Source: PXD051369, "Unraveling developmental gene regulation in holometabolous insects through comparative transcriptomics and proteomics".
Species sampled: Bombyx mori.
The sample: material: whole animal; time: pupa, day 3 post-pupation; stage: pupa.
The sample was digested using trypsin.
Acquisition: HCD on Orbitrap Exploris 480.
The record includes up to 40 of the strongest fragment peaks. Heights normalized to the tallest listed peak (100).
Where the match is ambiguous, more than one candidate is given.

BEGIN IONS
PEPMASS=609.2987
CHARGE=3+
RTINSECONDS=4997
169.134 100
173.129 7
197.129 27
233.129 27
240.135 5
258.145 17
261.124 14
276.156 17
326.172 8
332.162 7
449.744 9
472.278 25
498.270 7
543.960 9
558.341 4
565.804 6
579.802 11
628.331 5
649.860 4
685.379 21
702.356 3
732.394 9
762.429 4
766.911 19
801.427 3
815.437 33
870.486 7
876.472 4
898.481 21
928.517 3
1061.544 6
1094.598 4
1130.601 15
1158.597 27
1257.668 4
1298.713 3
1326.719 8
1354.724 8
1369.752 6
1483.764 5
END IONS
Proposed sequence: TVDYAADDVNGFNAVVR [0.60]
Measured neutral mass: 1824.874 Da
Matched peaks:
173.129 → a2
558.341 → y5
762.429 → y7
876.472 → y8